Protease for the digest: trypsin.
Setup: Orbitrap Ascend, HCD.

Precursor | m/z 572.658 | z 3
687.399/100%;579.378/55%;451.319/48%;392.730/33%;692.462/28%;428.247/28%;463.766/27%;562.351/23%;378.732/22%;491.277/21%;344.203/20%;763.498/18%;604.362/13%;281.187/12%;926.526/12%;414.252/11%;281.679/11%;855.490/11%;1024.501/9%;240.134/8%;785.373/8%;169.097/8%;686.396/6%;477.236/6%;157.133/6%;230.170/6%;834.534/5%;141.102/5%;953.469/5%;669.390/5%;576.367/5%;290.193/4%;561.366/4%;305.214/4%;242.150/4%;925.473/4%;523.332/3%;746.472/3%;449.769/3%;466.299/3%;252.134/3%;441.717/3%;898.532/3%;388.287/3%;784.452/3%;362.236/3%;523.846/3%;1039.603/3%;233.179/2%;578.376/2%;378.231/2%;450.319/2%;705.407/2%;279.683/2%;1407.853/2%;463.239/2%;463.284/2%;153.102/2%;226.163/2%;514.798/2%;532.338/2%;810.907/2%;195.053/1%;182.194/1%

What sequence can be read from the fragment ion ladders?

The uncharged mass of the precursor at m/z 572.658 (3+) is 1714.952 Da.

y series, reading in from the C-terminus, initial value water plus a proton (19.018):
y1 451.319: +432.301 = K(+304.21)
y2 579.378: +128.059 = Q
y3 692.462: +113.084 = L/I
y4 763.498: +71.036 = A
y5 834.534: +71.036 = A
Step from the final y ion to the whole peptide (MH+): 881.43 = a gap, not read here

b ions, from the N-terminus, starting at a proton (1.007):
b1 362.236: +361.229 = G with the terminal +304.21
b2 491.277: +129.041 = E
b3 604.362: +113.085 = L/I
b4 785.373: +181.011 = T(+79.97)
b6 953.469: +168.096 = a gap (could be A + P, in either order)
b7 1024.501: +71.032 = A
Step from the final b ion to the whole peptide (MH+ - H2O): 673.45 = a gap, not read here

Between the cleavages of b 785.373 and y 834.534, by the precursor mass: 97.06 = P

Spectrum assigned to [+304.2071]-GEIT[+79.9663]PAAIQK[+304.2071] (calc. 1714.952 Da). The masses do not tell L from I, so that choice is not read from the ladders.

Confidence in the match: 99%
What each peak is:
int(PA-CO): 141.102
int(PA): 169.097
y1^2: 226.163
int(PAA): 240.134
int(IQ): 242.150
y2-NH3^2: 281.679
y2^2: 290.193
whole tag: 305.214
b1: 362.236
y1: 451.319
a2: 463.284
y6^2: 466.299
b2: 491.277
y2-H2O: 561.366
y2-NH3: 562.351
a3: 576.367
y2: 579.378
b3: 604.362
b4-H3PO4: 687.399
y3: 692.462
y4-NH3: 746.472
y4: 763.498
b5-H3PO4: 784.452
b4: 785.373
y5: 834.534
b6-H3PO4: 855.490
a6: 925.473
b7-H3PO4: 926.526
b6: 953.469
b7: 1024.501
b8-H3PO4: 1039.603